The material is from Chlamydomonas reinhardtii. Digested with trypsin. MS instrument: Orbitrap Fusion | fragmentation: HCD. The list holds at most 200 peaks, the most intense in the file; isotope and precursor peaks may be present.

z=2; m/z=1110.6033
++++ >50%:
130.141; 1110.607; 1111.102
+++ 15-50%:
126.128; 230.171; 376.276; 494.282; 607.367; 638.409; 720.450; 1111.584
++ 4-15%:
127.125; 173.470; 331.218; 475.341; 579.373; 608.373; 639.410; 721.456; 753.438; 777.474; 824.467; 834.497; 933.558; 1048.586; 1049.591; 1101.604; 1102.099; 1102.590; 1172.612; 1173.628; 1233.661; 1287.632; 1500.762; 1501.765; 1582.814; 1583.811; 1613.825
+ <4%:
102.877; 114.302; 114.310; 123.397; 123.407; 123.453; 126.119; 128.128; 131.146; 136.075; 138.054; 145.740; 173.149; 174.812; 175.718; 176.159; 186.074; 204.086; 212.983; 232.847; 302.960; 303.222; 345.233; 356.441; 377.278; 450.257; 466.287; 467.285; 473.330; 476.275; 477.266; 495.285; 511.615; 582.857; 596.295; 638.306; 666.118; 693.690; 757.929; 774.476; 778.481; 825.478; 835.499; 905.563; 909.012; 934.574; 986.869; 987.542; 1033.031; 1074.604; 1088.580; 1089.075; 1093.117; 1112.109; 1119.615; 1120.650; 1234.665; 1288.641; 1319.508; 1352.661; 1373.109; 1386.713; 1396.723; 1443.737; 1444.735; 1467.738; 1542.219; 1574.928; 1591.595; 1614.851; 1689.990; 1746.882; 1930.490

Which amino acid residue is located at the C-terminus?
It is lysine (K).

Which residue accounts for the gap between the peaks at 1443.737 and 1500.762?
Between the peaks lies a gap of 57.025, matching glycine (G), for which the residue mass is 57.021.

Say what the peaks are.
376.276 y1 +K[+229.1629]; 475.341 y2 +V; 638.409 y3 +Y; 753.438 y4 +D; 824.467 y5 +A; 987.542 y6 +Y; 1172.612 y8 +AN; 1287.632 y9 +D; 1386.713 y10 +V; 1443.737 y11 +G; 1500.762 y12 +G; 1613.825 y13 +I; 331.218 b1 +[+229.1629]-T; 494.282 b2 +Y; 607.367 b3 +L; 720.450 b4 +I; 777.474 b5 +G; 834.497 b6 +G; 933.558 b7 +V; 1048.586 b8 +D; 1119.615 b9 +A; 1233.661 b10 +N; 1396.723 b11 +Y; 1582.814 b13 +AD; 476.275 b2-H2O; 303.222 a1; 466.287 a2; 579.373 a3; 905.563 a7; 1101.604 precursor-H2O++; 1110.607 precursor++; 136.075 Imm-Y; 230.171 whole tag; 126.119 tag reporter; 126.128 tag reporter; 127.125 tag reporter; 128.128 tag reporter; 130.141 tag reporter; 131.146 tag reporter; 377.278 y1 isotope; 495.285 b2 isotope; 608.373 b3 isotope; 639.410 y3 isotope; 721.456 b4 isotope; 778.481 b5 isotope; 825.478 y5 isotope; 835.499 b6 isotope; 1049.591 b8 isotope; 1102.099 precursor-H2O++ isotope; 1111.102 precursor++ isotope; 1234.665 b10 isotope; 1288.641 y9 isotope; 1444.735 y11 isotope; 1501.765 y12 isotope; 1583.811 b13 isotope

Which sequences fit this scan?
[+229.1629]-TYLIGGVDANYADYVK[+229.1629] (0.99)

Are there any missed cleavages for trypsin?
None.

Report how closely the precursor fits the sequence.
From the calculated m/z, 1110.6013, an error of +1.8 ppm follows.